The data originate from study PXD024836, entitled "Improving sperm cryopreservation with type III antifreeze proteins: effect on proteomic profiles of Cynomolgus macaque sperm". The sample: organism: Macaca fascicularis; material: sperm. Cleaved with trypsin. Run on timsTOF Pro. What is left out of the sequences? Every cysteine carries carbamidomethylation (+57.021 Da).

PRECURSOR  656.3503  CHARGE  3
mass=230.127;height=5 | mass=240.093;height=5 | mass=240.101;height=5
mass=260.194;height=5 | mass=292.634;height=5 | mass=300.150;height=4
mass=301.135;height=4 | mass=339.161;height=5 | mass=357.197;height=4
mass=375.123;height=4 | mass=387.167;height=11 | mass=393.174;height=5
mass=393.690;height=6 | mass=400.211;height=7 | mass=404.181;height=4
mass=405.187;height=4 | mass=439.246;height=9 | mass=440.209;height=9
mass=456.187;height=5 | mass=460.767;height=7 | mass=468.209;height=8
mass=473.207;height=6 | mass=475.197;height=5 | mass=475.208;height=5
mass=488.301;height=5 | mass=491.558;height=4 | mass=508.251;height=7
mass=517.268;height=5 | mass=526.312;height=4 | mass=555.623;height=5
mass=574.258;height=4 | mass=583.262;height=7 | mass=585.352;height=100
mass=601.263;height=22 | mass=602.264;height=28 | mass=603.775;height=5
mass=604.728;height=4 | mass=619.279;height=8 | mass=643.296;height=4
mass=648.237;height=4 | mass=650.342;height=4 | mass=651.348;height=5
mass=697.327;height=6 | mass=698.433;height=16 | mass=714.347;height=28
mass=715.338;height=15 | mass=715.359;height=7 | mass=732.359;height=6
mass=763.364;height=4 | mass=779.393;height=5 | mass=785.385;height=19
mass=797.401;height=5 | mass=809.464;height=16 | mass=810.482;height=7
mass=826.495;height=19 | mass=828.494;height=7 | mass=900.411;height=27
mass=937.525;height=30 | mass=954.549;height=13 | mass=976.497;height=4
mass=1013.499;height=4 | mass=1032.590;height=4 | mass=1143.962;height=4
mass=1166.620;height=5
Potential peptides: unidentified